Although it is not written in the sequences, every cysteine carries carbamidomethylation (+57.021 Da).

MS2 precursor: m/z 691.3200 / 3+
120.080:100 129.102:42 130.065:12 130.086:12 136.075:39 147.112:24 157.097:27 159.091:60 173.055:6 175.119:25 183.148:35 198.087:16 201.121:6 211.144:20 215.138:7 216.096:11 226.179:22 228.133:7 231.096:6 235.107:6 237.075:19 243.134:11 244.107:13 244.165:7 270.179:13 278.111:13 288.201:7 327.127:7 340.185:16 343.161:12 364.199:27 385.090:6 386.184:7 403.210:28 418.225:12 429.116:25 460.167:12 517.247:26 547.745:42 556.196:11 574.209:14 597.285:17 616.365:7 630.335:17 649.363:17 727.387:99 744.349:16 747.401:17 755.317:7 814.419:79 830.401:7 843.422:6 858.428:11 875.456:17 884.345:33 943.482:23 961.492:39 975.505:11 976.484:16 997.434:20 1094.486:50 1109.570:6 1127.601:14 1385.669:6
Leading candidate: [Carbamyl]-ATENDIYNFFSPLNPMR
Certainty: 99%
Other candidates: -
Chemical formula: C92H134N24O29S | Theoretical neutral mass: 2070.9469 Da | Error: -4.2 ppm | Intensity explained: 51% | From protein: Heterogeneous nuclear ribonucleoprotein H2 (HNRNPH2, P55795) | Protein positions: 300-316 | Species: Homo sapiens | Order taken from the database: A1-T2, E3-D5, Y7-F9, P15-M16
Peaks accounted for: 120.080 is immonium F, 727.387 is y6, 814.419 is y7, 961.492 is y8, 136.075 is immonium Y, 183.148 is int PL-CO, 403.210 is y3, 364.199 is y6(2+), 517.247 is y4, 175.119 is y1, 943.482 is y8-H2O, 211.144 is int PL, 630.335 is y5, 198.087 is b2-H2O, 574.209 is b5, 278.111 is int YN, 343.161 is int NDI, 460.167 is int TEND, 216.096 is b2, 556.196 is b5-H2O, 386.184 is y3-NH3, 228.133 is int LN, 327.127 is b3-H2O, 231.096 is int TE, 1385.669 is y11, 235.107 is int FS

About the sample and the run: Organism(s): Homo sapiens. Sample conditions: run type: fraction series; strain: HEK293; material: cells; dose: 1 mg peptide; fraction: 01. The proteins had been digested by trypsin. Fragmentation technique: HCD.